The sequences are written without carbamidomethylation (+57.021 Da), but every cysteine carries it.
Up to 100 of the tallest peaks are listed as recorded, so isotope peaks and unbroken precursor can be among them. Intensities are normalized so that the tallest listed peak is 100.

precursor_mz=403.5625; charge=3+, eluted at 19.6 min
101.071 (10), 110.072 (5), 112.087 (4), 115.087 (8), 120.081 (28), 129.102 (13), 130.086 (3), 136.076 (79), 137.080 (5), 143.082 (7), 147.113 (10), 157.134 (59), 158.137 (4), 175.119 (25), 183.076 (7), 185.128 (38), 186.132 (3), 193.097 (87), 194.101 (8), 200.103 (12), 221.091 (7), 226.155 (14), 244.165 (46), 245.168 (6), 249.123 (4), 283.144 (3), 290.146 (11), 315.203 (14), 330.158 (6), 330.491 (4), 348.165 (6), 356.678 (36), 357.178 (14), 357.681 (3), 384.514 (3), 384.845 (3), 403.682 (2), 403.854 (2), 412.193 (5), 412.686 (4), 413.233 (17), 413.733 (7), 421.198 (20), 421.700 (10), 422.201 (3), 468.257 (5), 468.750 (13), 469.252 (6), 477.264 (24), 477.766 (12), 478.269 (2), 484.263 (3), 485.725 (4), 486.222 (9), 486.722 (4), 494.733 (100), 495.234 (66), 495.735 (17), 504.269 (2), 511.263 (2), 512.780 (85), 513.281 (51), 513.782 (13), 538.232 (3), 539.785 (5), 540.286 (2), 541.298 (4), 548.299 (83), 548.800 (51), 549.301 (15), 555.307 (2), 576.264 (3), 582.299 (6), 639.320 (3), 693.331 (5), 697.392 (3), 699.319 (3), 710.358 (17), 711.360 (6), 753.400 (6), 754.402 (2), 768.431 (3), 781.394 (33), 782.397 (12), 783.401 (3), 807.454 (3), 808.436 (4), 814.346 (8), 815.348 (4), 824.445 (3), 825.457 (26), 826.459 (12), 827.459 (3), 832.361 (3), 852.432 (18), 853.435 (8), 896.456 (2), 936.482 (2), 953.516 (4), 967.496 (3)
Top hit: LAAQGARPEAPK
Conf.: very strong
Modifications: none
Precursor error: -1.4 ppm
Share of listed intensity explained: 47%
Backbone bonds with an ion: 10 of 11
Precursor neutral mass: 1207.666 Da
Fragment matches:
- 147.113: y1
- 244.165: y2
- 315.203: y3
- 541.298: y5
- 697.392: y6
- 768.431: y7
- 825.457: y8
- 413.233: y8 2+
- 953.516: y9
- 477.264: y9 2+
- 512.780: y10 2+
- 548.299: y11 2+
- 185.128: b2
- 129.102: y1-H2O
- 130.086: y1-NH3
- 226.155: y2-H2O
- 807.454: y8-H2O
- 808.436: y8-NH3
- 936.482: y9-NH3
- 468.257: y9-H2O 2+
- 468.750: y9-NH3 2+
- 504.269: y10-NH3 2+
- 539.785: y11-NH3 2+
- 157.134: a2
- 101.071: imm. Q
- 112.087: imm. R-NH3
- 158.137: a2 13C
- 186.132: b2 13C
- 245.168: y2 13C
- 413.733: y8 2+ 13C
- 469.252: y9-NH3 2+ 13C
- 477.766: y9 2+ 13C
- 478.269: y9 2+ 13C2
- 513.281: y10 2+ 13C
- 513.782: y10 2+ 13C2
- 540.286: y11-NH3 2+ 13C
- 548.800: y11 2+ 13C
- 549.301: y11 2+ 13C2
- 826.459: y8 13C
- 827.459: y8 13C2

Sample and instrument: The biological material was derived from Homo sapiens. Conditions of this sample: strain: HEK293T; medium: DMEM with 10% fetal calf serum and 2 mM glutamine; method: Q Exactive, HCD, label-free. The digest was prepared with trypsin. Spectra were acquired by HCD fragmentation.